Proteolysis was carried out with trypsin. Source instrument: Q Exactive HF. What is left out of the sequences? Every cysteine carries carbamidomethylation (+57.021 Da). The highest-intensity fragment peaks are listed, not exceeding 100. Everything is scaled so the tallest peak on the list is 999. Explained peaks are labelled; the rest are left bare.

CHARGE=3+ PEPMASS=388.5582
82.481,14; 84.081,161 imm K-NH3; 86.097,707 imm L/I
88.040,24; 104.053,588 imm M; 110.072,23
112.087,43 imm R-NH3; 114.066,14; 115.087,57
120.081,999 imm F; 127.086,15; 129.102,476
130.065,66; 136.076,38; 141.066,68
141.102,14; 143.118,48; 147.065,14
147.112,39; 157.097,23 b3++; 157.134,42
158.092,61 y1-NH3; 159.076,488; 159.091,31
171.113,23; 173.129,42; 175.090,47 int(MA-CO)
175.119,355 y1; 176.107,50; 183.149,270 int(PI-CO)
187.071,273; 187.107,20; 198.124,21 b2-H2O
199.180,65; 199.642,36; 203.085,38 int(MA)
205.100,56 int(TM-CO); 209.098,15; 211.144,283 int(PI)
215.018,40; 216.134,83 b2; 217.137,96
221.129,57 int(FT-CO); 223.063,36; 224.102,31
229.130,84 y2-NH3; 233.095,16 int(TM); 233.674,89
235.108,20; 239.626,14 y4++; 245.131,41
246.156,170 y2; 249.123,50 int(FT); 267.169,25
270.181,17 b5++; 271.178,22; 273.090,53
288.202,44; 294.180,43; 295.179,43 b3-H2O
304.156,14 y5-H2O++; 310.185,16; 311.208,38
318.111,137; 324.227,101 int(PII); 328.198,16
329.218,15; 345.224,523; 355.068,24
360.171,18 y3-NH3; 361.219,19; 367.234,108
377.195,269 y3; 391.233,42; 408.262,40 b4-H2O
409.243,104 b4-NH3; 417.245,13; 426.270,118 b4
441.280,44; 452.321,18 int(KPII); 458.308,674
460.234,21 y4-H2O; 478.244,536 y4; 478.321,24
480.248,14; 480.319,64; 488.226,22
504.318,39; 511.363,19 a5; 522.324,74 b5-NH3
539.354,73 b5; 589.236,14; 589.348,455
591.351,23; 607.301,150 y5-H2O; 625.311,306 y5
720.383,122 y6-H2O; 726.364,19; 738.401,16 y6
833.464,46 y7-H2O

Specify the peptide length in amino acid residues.
Peptide length = 10 residues.

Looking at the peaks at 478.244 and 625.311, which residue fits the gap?
Gap: 147.067 | Match: phenylalanine (F) | Residue mass: 147.068

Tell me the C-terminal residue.
R, arginine.

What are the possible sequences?
SKPIIFTMAR (almost certain, 98%)